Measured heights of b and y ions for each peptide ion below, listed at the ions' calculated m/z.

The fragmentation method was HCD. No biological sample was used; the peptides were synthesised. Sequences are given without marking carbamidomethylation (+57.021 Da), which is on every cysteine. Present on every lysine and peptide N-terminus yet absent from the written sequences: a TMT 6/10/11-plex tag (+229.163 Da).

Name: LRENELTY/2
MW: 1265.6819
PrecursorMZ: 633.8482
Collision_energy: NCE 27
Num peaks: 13
182.08 20 y1
283.13 36 y2
371.72 7 b4 2+
396.21 1 y3
436.25 97 b5 2+
492.79 83 b6 2+
499.36 1 b2
543.31 100 b7 2+
628.40 7 b3
742.44 5 b4
871.48 36 b5
984.57 34 b6
1085.62 10 b7

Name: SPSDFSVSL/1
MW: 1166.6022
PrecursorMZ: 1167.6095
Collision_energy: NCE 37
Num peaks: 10
219.13 2 y2
317.20 59 b1
414.26 2 b2
501.29 7 b3
616.31 100 b4
763.38 21 b5
850.41 31 b6
851.41 1 y8
949.48 7 b7
1036.51 3 b8

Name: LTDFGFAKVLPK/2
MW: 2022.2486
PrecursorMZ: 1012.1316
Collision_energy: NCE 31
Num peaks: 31
343.25 13 b1
376.28 7 y1
444.30 6 b2
473.33 100 y2
557.39 3 y6 2+
559.33 43 b3
586.41 22 y3
630.93 2 y7 2+
659.44 5 y8 2+
669.89 8 b8 2+
685.48 10 y4
706.40 9 b4
719.43 20 b9 2+
732.97 34 y9 2+
763.42 6 b5
775.97 44 b10 2+
790.48 4 y10 2+
824.50 4 b11 2+
841.01 10 y11 2+
910.49 8 b6
981.52 8 b7
1042.74 8 y5
1113.78 8 y6
1260.84 3 y7
1317.87 8 y8
1338.78 17 b8
1437.85 24 b9
1464.93 19 y9
1550.93 40 b10
1579.96 4 y10
1681.01 6 y11

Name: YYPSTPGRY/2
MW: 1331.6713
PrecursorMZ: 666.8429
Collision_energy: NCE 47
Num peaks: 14
182.08 4 y1
338.18 4 y2
393.23 100 b1
395.20 7 y3
492.26 22 y4
556.30 74 b2
593.30 3 y5
653.35 6 b3
680.34 4 y6
740.38 15 b4
777.39 19 y7
841.43 2 b5
940.45 5 y8
995.50 3 b7

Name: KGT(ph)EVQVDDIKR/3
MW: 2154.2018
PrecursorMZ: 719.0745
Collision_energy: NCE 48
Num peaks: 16
175.12 100 y1
266.69 4 y2 2+
294.22 9 b1 2+
322.73 11 b2 2+
323.23 44 y3 2+
380.75 29 y4 2+
532.38 7 y2
587.43 20 b1
601.36 4 y8 2+
644.45 7 b2
645.46 36 y3
760.49 23 y4
875.51 5 y5
974.58 5 y6
1102.64 4 y7
1201.71 3 y8

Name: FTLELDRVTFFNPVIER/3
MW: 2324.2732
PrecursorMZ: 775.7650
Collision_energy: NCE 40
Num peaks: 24
175.12 100 y1
304.16 15 y2
377.24 32 b1
417.25 10 y3
478.29 30 b2
552.82 8 b7 2+
591.37 28 b3
613.37 35 y5
652.87 14 b9 2+
689.39 26 y11 2+
720.41 64 b4
726.41 27 b10 2+
727.41 28 y6
799.94 24 b11 2+
803.44 14 y13 2+
833.50 16 b5
856.96 64 b12 2+
874.48 21 y7
905.49 7 b13 2+
948.52 26 b6
975.03 6 y16 2+
1021.55 15 y8
1122.59 26 y9
1221.66 16 y10

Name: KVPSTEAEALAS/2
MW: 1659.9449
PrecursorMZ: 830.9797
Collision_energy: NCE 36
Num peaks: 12
177.09 2 y2
550.84 22 b6 2+
586.36 25 b7 2+
587.43 6 b1
650.88 100 b8 2+
686.40 84 b9 2+
742.94 9 b10 2+
778.46 3 b11 2+
1100.67 1 b6
1171.71 1 b7
1300.75 2 b8
1371.79 2 b9

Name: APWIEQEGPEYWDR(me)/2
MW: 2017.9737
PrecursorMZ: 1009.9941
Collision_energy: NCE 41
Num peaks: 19
189.13 100 y1
301.21 97 b1
304.16 5 y2
398.26 15 b2
490.24 7 y3
584.34 34 b3
597.26 2 y9 2+
653.30 17 y4
697.42 16 b4
826.47 12 b5
879.40 6 y6
936.42 25 y7
954.52 5 b6
1065.46 6 y8
1083.57 4 b7
1140.59 5 b8
1322.56 7 y10
1435.65 3 y11
1718.78 3 y13